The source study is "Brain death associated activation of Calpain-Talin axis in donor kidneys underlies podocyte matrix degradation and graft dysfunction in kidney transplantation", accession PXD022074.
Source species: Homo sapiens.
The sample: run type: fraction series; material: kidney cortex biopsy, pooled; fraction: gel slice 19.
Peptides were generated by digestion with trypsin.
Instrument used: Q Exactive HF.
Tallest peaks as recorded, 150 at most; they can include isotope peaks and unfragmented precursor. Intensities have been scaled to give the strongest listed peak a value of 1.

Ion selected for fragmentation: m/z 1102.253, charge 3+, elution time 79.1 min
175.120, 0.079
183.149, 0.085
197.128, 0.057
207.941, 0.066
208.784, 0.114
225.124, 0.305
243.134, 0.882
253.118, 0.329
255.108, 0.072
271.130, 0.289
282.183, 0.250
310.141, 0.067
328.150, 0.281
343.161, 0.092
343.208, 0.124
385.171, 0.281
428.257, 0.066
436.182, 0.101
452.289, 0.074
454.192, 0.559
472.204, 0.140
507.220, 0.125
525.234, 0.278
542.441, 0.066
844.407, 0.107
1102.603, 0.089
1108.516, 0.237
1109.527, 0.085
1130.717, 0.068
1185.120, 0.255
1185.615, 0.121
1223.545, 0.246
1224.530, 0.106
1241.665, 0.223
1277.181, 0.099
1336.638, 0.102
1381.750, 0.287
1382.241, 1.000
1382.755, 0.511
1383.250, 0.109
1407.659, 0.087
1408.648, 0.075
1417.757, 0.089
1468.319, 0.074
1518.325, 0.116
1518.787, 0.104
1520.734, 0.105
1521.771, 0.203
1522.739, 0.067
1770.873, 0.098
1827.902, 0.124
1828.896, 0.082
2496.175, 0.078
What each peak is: 175.120 -> y(1) +R, 343.208 -> y(3) +PA, 844.407 -> y(8), 1108.516 -> y(10) +YT, 1223.545 -> y(11) +D, 1336.638 -> y(12) +I, 1407.659 -> y(13) +A, 1520.734 -> y(14) +L, 1770.873 -> y(16) +HL, 1827.902 -> y(17) +G, 1381.750 -> y(27)++, 271.130 -> b(2) +[Acetyl]-DL, 328.150 -> b(3) +G, 385.171 -> b(4) +G, 472.204 -> b(5) +S, 253.118 -> b(2)-H2O, 310.141 -> b(3)-H2O, 454.192 -> b(5)-H2O, 525.234 -> b(6)-H2O, 1521.771 -> b(31)-NH3++, 243.134 -> a(2), 282.183 -> internal APL, 452.289 -> internal PLAIG, 1109.527 -> y(10) M+1, 1828.896 -> y(17) M+1
Proposed peptide: [Acetyl]-DLGGSAPLAIGLSVALGHLLAIDYTGC[Carbamidomethyl]GINPAR [uncertain, 40%]
Neutral mass: 3303.737 Da